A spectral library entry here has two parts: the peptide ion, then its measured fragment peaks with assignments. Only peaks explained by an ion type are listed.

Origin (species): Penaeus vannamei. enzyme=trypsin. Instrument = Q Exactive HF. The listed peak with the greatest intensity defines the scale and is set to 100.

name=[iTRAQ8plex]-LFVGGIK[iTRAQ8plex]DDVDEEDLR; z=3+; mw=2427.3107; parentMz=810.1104
Peak m/z	intensity [%]	label
102.056	3.9	immonium E
157.097	10.5	internal-VG
175.120	17.8	y1+
271.175	4.1	y2-NH3+
288.203	100.0	y2+
390.298	5.8	a1+
403.229	4.2	y3+
418.295	42.0	b1+
532.269	4.4	y4+
537.374	4.4	a2+
565.363	19.0	b2+
661.314	14.6	y5+
664.433	8.5	b3+
719.950	5.0	b8++
721.458	4.1	b4+
776.338	4.9	y6+
777.468	7.5	b9++
778.480	7.8	b5+
875.411	11.1	y7+
882.952	7.7	y13++
884.511	5.5	b11++
891.575	4.6	b6+
932.484	7.2	y14++
990.437	8.0	y8+
1006.020	9.1	y15++
1062.563	21.6	b14-NH3++
1071.061	12.0	b14++
Certainty: near certain, 99%

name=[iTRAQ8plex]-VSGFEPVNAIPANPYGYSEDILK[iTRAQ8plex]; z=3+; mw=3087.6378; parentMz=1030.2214
Peak m/z	intensity [%]	label
136.075	30.9	immonium Y
283.140	55.0	internal-PAN
311.171	40.7	internal-PVN
318.143	8.5	internal-PYG
382.208	17.7	internal-PVNA
404.278	39.4	b1+
451.315	69.4	y1+
491.313	9.0	b2+
548.329	7.6	b3+
564.400	28.5	y2+
677.485	15.9	y3+
695.401	19.9	b4+
744.898	11.1	y10++
792.515	10.8	y4+
824.443	100.0	b5+
921.544	7.3	y5+
1008.590	20.3	y6+
1020.565	21.8	b7+
1134.609	13.7	b8+
1171.656	7.3	y7+
1205.643	42.1	b9+
1228.664	15.1	y8+
1318.728	34.0	b10+
1488.781	16.6	y10+
1770.917	12.1	y13+
Certainty: near certain, 99%